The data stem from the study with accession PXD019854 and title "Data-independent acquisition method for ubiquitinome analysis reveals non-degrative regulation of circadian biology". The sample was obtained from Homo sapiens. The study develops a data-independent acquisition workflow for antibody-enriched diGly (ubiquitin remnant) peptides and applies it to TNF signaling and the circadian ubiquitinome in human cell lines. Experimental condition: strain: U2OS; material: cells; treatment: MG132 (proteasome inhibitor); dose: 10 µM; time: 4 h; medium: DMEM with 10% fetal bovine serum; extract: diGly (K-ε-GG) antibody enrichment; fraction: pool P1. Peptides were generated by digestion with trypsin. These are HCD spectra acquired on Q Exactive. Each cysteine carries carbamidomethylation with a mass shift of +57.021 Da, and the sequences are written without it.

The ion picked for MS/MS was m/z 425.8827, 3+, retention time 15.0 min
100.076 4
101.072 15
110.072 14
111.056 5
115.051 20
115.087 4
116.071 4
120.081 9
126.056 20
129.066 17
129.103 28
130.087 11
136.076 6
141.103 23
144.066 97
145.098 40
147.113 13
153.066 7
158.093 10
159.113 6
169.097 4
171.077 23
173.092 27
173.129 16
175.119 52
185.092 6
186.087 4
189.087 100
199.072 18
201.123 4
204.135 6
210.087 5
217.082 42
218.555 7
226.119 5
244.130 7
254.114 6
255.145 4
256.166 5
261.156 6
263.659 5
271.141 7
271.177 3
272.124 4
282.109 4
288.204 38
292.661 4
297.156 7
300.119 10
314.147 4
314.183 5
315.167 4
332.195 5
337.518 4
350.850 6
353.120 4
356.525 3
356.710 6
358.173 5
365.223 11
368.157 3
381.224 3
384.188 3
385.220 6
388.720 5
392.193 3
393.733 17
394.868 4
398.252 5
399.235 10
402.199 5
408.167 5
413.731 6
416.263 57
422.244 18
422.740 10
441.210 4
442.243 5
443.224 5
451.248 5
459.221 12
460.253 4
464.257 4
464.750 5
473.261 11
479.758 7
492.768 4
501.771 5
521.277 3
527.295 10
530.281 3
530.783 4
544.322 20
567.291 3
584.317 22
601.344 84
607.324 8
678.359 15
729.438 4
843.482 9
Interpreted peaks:
| m/z | ion |
|---|---|
| 175.12 | y1 |
| 288.20 | y2 |
| 416.26 | y3 |
| 544.32 | y4 |
| 601.34 | y5 |
| 843.48 | y6 |
| 422.24 | y6++ |
| 479.76 | y7++ |
| 530.28 | y8++ |
| 217.08 | b2 |
| 158.09 | y1-NH3 |
| 271.18 | y2-NH3 |
| 398.25 | y3-H2O |
| 399.24 | y3-NH3 |
| 527.30 | y4-NH3 |
| 584.32 | y5-NH3 |
| 292.66 | y5-NH3++ |
| 413.73 | y6-NH3++ |
| 521.28 | y8-H2O++ |
| 199.07 | b2-H2O |
| 300.12 | b3-H2O |
| 189.09 | a2 |
| 186.09 | int(GQ) |
| 314.15 | int(GQQ) |
| 358.17 | int(DK(+114.04)) |
| 441.21 | int(TDK(+114.04)-H2O) |
| 459.22 | int(TDK(+114.04)) |
| 101.07 | immonium Q |
| 530.78 | y8++ iso1 |
Peptide matches:
* DTTDK(+114.04)GQQLR | 0.99
PTMs: a diglycine remnant of ubiquitin on K5 | Formula: C50H86N18O21 | Theoretical neutral mass: 1274.6215 Da | Precursor error: +3.7 ppm | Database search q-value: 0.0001 | Neutral mass: 1274.626 Da